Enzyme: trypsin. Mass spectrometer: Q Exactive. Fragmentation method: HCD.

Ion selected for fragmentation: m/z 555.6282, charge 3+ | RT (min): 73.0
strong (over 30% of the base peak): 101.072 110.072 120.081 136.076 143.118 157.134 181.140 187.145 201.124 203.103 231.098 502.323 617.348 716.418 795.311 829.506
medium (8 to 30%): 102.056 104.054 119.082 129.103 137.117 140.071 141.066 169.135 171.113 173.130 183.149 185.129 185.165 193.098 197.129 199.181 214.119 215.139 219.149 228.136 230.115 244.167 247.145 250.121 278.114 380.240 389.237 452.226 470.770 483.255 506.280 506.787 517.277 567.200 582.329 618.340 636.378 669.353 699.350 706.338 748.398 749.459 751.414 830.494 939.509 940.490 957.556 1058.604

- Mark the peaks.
  immonium Q at 101.072, immonium E at 102.056, immonium H at 110.072, immonium Y at 136.076, y1 at 181.140, a2 at 203.103, b2 at 231.098, y3 at 389.237, y8-NH3++ at 470.770, y4 at 502.323, y5 at 617.348, y6 at 716.418, y7 at 829.506, y8 at 957.556, y9 at 1058.604

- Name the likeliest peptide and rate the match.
  TEVNYTQLVDLHAR(+6) [secure, 99%]

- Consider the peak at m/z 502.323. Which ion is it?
  The peak at m/z 502.323 is the ion y4, which here means the last 4 residues (LHAR), charge 1+.